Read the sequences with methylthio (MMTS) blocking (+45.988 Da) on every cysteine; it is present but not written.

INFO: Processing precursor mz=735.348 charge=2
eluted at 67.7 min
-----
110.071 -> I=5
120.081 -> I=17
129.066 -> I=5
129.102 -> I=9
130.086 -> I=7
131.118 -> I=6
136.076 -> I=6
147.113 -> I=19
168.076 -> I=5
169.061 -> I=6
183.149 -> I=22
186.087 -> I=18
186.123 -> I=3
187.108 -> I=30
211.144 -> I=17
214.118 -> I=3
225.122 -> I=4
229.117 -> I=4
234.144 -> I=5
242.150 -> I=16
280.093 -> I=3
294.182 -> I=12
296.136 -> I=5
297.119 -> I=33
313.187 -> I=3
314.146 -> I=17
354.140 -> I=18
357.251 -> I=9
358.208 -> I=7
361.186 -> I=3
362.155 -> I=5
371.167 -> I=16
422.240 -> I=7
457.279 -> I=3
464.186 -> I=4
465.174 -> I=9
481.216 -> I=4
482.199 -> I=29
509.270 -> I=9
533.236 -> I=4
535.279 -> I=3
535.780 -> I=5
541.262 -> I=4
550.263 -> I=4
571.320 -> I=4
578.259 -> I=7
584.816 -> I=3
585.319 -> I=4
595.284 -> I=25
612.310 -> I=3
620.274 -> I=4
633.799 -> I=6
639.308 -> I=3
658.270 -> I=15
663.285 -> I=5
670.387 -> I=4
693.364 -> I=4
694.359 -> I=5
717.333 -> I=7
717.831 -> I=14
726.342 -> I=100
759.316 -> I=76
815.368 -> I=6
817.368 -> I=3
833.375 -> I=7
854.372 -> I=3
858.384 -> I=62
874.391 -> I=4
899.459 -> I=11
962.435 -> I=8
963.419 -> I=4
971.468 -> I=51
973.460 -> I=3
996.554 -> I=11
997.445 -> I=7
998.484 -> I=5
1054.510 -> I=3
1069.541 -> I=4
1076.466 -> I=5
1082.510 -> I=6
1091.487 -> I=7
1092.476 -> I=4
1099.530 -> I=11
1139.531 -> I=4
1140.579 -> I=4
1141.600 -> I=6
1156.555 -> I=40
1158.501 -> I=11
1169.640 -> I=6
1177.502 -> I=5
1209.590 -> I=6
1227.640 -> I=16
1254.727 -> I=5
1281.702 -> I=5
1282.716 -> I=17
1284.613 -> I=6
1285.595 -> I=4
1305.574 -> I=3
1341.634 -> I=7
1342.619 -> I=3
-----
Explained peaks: y1 +K = 147.113, y2 +F = 294.182, y4 +GA = 422.240, y5 +S = 509.270, y6 +C = 658.270, y7 +T = 759.316, y8 +V = 858.384, y9 +L = 971.468, y10 +Q = 1099.530, y10++ = 550.263, y11 +G = 1156.555, y12 +Q = 1284.613, y13 +G = 1341.634, b2 +QG = 186.087, b3 +Q = 314.146, b4 +G = 371.167, b6 +QL = 612.310, y1-H2O = 129.102, y1-NH3 = 130.086, y10-NH3 = 1082.510, y10-H2O++ = 541.262, y11-NH3 = 1139.531, y12-H2O++ = 633.799, b2-H2O = 168.076, b2-NH3 = 169.061, b3-H2O = 296.136, b3-NH3 = 297.119, b4-NH3 = 354.140, b5-H2O = 481.216, b5-NH3 = 482.199, b6-NH3 = 595.284, b7-H2O = 693.364, b12-H2O = 1158.501, b13-H2O = 1305.574, precursor-H2O++ = 726.342, GA internal = 129.066, QL internal = 242.150, imm F = 120.081
Candidate sequences: {"QGQGQLVTCSGAFK": 0.99}
Mods: only the fixed ones
Matched intensity: 63%
Bond coverage: 12 of 13
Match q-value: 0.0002
Order not shown by the fragments: G11-A12

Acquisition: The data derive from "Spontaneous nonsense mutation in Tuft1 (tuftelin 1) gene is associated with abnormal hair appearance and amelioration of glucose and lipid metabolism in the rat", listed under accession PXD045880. Source organism: Rattus norvegicus. Recorded for this sample: strain: BXH6 recombinant inbred; material: liver; genotype: wild type. Proteolysis was carried out with trypsin. Spectra were acquired by HCD fragmentation; the instrument was Orbitrap Exploris 480.